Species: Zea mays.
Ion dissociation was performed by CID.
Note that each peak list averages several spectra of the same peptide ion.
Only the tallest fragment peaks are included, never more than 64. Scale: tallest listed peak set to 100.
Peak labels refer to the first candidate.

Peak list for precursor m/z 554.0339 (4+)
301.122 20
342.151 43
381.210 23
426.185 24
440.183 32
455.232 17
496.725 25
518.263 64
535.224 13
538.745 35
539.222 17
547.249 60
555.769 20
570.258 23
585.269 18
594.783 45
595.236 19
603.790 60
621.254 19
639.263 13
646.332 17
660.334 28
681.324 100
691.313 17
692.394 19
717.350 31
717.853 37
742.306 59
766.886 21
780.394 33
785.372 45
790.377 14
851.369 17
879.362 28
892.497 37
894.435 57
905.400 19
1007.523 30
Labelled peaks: 381.21 = y3; 518.26 = y4; 681.32 = y5; 780.39 = y6; 894.44 = y7; 1007.52 = y8; 342.15 = b3; 455.23 = b4; 570.26 = b5; 742.31 = b7; 879.36 = b8; 440.18 = b8²⁺; 496.73 = b9²⁺; 547.25 = b10²⁺; 603.79 = b11²⁺; 660.33 = b12²⁺; 717.35 = b13²⁺; 766.89 = b14²⁺; 594.78 = b11-H2O²⁺; 851.37 = a8; 301.12 = int. YH; 535.22 = int. YHAY; 717.85 = b13²⁺ iso1
Putative peptide: FGHIDGDHLTLLNVYHAYK - 99%
PTMs: none
Chemical formula: C103H149N27O28
Calculated mass: 2212.1065 Da
Intensity explained: 72%
Cleavages seen: 13 of 18